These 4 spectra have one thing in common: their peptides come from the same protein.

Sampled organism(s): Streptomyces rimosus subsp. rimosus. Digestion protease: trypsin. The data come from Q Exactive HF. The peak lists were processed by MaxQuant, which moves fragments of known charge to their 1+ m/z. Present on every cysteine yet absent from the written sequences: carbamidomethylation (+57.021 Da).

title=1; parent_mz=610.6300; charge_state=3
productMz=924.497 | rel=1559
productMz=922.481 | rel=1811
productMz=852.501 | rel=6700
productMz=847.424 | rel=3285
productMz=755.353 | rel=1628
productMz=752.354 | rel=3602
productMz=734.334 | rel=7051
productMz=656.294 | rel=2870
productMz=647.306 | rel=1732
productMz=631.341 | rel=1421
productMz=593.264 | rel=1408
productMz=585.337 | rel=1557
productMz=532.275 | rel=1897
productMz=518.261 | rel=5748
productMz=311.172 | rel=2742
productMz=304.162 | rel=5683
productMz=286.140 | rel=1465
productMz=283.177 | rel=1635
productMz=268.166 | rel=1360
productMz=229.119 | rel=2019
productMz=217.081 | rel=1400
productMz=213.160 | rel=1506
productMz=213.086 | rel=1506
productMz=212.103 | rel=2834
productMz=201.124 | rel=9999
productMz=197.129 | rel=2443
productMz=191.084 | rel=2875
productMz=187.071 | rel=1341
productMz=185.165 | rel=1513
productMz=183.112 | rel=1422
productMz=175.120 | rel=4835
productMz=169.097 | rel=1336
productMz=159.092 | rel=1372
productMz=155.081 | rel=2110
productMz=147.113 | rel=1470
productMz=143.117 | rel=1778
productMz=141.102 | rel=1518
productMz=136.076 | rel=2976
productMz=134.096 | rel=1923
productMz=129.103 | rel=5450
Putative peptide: DIPNVSEEVLSDLDER (prob. 0.99)
Annotated peaks:
| m/z | ion |
|---|---|
| 175.120 | y1 |
| 201.124 | a2 |
| 229.119 | b2 |
| 304.162 | y2 |
| 311.172 | PNV internal |
| 532.275 | y4 |
| 647.306 | y5 |
| 656.294 | PNVSEE internal |
| 734.334 | y6 |
| 755.353 | b7 |
| 847.424 | y7 |

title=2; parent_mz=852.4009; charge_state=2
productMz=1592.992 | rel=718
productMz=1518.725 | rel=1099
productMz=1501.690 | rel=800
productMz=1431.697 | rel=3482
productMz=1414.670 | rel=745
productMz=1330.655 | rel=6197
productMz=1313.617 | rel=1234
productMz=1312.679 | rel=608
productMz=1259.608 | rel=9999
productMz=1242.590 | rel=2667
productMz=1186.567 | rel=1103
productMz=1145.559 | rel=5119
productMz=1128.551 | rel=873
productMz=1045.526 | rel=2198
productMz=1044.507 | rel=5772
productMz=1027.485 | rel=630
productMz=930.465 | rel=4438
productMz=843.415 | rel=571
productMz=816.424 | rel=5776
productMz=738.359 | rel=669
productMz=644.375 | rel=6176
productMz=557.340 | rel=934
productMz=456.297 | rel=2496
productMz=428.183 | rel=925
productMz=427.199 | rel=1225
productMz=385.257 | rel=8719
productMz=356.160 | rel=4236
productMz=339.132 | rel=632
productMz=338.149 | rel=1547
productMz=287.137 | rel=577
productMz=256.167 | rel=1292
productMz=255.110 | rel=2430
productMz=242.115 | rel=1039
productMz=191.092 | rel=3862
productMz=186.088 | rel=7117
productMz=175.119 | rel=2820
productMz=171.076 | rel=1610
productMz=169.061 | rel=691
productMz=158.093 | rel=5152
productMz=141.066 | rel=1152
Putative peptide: NASTANTNNGDSTAPLR (prob. 0.99)
Annotated peaks:
| m/z | ion |
|---|---|
| 158.093 | a2 |
| 169.061 | b2-NH3 |
| 175.119 | y1 |
| 186.088 | b2 |
| 255.110 | b3-H2O |
| 287.137 | TAN internal |
| 356.160 | b4-H2O |
| 385.257 | y3 |
| 427.199 | b5-H2O |
| 428.183 | b5-NH3 |
| 456.297 | y4 |
| 557.340 | y5 |
| 644.375 | y6 |
| 816.424 | y8 |
| 930.465 | y9 |
| 1027.485 | y10-NH3 |
| 1044.507 | y10 |
| 1145.559 | y11 |
| 1242.590 | y12-NH3 |
| 1259.608 | y12 |
| 1313.617 | y13-NH3 |
| 1330.655 | y13 |
| 1414.670 | y14-NH3 |
| 1431.697 | y14 |
| 1501.690 | y15-NH3 |
| 1518.725 | y15 |

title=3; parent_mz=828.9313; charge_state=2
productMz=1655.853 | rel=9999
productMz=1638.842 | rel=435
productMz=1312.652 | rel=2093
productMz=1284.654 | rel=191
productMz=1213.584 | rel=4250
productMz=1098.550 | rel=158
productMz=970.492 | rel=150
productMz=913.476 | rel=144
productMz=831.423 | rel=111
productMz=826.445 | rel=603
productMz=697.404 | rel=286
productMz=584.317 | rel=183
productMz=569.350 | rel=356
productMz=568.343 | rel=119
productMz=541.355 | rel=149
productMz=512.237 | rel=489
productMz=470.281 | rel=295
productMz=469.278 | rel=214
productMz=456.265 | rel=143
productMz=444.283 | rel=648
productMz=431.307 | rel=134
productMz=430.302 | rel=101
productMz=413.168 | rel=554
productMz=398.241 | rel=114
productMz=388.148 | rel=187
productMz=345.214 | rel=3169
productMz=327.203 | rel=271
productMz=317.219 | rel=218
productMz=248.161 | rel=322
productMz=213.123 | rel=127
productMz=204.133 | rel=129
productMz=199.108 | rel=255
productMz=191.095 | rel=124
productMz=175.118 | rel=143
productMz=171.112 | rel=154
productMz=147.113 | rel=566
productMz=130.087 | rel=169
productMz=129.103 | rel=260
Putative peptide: GRVEAALESGQDVPTK (prob. 0.99)
Annotated peaks:
| m/z | ion |
|---|---|
| 129.103 | y1-H2O |
| 130.087 | y1-NH3 |
| 147.113 | y1 |
| 171.112 | PT-CO internal |
| 199.108 | PT internal |
| 248.161 | y2 |
| 327.203 | y3-H2O |
| 345.214 | y3 |
| 388.148 | SGQD internal |
| 444.283 | y4 |
| 584.317 | b6 |
| 697.404 | b7 |
| 826.445 | b8 |
| 831.423 | y8 |
| 913.476 | b9 |
| 970.492 | b10 |
| 1098.550 | b11 |
| 1213.584 | b12 |
| 1284.654 | a13 |
| 1312.652 | b13 |

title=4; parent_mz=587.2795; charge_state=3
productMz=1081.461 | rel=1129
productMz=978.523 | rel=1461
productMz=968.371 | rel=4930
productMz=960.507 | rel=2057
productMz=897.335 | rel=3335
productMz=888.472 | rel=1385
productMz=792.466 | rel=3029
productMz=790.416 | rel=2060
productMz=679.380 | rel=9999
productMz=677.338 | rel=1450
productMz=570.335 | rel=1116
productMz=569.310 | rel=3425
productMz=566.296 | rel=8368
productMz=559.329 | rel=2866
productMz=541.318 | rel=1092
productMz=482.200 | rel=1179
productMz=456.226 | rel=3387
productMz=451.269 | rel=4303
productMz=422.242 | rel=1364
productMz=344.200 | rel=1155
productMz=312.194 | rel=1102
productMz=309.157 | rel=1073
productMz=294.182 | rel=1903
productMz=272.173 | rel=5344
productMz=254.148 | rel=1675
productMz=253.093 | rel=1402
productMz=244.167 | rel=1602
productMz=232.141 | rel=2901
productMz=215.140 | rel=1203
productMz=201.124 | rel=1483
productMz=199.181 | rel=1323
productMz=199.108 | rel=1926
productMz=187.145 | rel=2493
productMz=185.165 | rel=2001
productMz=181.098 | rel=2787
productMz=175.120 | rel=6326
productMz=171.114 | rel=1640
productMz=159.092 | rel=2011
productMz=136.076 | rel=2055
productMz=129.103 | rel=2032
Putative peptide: DHTQGQDDALLDIYR (prob. 0.99)
Annotated peaks:
| m/z | ion |
|---|---|
| 136.076 | immonium Y |
| 175.120 | y1 |
| 253.093 | b2 |
| 451.269 | y3 |
| 482.200 | b4 |
| 566.296 | y4 |
| 679.380 | y5 |
| 792.466 | y6 |
| 897.335 | b8 |
| 960.507 | y8-H2O |
| 968.371 | b9 |
| 978.523 | y8 |
| 1081.461 | b10 |

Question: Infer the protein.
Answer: DNA-directed RNA polymerase subunit beta (rpoB, A0ABY3Z409).

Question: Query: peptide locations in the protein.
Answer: NASTANTNNGDSTAPLR (6-22), GRVEAALESGQDVPTK (56-71), DHTQGQDDALLDIYR (253-267), DIPNVSEEVLSDLDER (758-773).

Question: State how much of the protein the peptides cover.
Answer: The peptides include 64 of the 1160 residues of the protein (6%).